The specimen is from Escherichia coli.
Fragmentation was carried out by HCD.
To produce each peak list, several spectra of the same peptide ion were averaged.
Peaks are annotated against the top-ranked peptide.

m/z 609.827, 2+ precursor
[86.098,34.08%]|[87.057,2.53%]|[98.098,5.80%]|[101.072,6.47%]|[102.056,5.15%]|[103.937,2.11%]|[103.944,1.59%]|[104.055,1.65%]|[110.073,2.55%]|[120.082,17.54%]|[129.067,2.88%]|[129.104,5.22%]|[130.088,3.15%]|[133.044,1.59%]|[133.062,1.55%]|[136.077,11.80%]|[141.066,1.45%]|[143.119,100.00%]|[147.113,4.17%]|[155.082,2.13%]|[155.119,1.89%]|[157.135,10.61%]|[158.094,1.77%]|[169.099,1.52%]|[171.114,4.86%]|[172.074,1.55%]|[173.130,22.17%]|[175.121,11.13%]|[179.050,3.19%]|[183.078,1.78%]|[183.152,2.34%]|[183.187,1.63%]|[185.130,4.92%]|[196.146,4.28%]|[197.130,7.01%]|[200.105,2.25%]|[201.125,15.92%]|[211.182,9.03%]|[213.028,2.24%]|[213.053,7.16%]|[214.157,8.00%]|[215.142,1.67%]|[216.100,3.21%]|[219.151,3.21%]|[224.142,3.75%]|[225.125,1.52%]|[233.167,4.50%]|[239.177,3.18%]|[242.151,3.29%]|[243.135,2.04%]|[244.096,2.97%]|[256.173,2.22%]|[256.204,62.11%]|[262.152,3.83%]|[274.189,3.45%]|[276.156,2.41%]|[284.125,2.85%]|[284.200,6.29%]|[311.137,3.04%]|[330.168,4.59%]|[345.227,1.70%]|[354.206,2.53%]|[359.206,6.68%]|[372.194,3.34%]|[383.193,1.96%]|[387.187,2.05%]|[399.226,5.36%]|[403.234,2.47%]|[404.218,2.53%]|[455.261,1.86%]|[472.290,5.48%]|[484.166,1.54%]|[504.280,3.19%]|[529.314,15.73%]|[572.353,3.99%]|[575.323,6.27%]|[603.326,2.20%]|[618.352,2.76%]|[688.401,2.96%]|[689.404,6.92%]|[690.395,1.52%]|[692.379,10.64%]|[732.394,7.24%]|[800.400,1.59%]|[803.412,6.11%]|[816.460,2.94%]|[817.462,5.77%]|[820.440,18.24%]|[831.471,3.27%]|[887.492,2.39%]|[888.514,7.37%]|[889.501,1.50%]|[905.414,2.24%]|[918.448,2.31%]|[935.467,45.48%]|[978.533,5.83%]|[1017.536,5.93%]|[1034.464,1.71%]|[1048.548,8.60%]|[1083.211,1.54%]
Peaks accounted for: y1 = 175.121, y2 = 262.152, y4 = 472.290, y5 = 529.314, y6 = 692.379, y7 = 820.440, y8 = 935.467, y9 = 1048.548, b1 = 171.114, b2 = 284.200, b3 = 399.226, y1-NH3 = 158.094, y4-NH3 = 455.261, y7-NH3 = 803.412, y8-NH3 = 918.448, a1 = 143.119, a2 = 256.204, int(GP) = 155.082, int(IS-CO) = 173.130, int(IS) = 201.125, int(DQ-CO) = 216.100, int(DQ) = 244.096, imm. L/I = 86.098, imm. Q = 101.072, imm. Y = 136.077
ID: (+57.02)-LIDQYGPISR
How sure: 99%
Theoretical neutral mass: 1217.6404 Da
Bonds covered: 8 of 9
Order not shown by the fragments: P7-I8